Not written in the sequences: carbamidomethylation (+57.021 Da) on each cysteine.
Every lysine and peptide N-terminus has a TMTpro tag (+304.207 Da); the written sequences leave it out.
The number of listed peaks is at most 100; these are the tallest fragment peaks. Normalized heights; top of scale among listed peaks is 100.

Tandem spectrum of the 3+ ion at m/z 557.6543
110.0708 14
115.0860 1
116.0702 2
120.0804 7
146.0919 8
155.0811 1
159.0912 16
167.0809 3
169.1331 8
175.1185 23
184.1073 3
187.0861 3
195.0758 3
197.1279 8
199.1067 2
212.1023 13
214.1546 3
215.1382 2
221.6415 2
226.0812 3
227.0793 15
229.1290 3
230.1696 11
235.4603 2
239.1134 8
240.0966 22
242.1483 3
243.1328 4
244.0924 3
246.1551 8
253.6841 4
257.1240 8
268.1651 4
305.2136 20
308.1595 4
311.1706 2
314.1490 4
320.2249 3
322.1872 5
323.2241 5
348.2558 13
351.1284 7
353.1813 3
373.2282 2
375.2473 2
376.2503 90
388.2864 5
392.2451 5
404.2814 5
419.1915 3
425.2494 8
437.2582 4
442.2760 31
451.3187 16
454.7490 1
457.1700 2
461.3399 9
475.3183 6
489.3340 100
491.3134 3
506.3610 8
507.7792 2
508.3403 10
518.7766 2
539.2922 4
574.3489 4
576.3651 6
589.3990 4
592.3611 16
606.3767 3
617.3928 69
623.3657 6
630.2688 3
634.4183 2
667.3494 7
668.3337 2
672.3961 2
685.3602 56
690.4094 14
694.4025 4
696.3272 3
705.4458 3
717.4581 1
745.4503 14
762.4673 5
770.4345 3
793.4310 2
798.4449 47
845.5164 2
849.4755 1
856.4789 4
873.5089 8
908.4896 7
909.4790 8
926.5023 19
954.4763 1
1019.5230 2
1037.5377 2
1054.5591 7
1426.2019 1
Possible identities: {"AIQQQIENPVAR": "99%"}
Mods: only the fixed ones; Error: -1.5 ppm; Cleavages seen: 9 of 11; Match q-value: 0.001; Measured neutral mass: 1669.941 Da
Ions assigned:
169.1331 → PV-CO internal
175.1185 → y1+
184.1073 → NP-CO internal
197.1279 → PV internal
212.1023 → NP internal
214.1546 → IQ-CO internal
215.1382 → IE-CO internal
221.6415 → y4++
226.0812 → EN-H2O internal
229.1290 → y2-NH3+
242.1483 → IQ internal
243.1328 → IE internal
244.0924 → EN internal
246.1551 → y2+
257.1240 → QQ internal
268.1651 → PVA internal
305.2136 → whole tag
311.1706 → NPV internal
348.2558 → a1+
376.2503 → b1+
425.2494 → y4-NH3+
442.2760 → y4+
454.7490 → y8-H2O++
461.3399 → a2+
489.3340 → b2+
518.7766 → y9-H2O++
539.2922 → y5-NH3+
589.3990 → a3+
617.3928 → b3+
667.3494 → y6-H2O+
668.3337 → y6-NH3+
685.3602 → y6+
717.4581 → a4+
745.4503 → b4+
798.4449 → y7+
845.5164 → a5+
856.4789 → b5-NH3+
873.5089 → b5+
908.4896 → y8-H2O+
909.4790 → y8-NH3+
926.5023 → y8+
1037.5377 → y9-NH3+
1054.5591 → y9+

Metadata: The digest was prepared with trypsin. The peptides were measured on Orbitrap Exploris 480. Peaks come from MaxQuant's processed lists, in which most multiply charged fragments are given as 1+.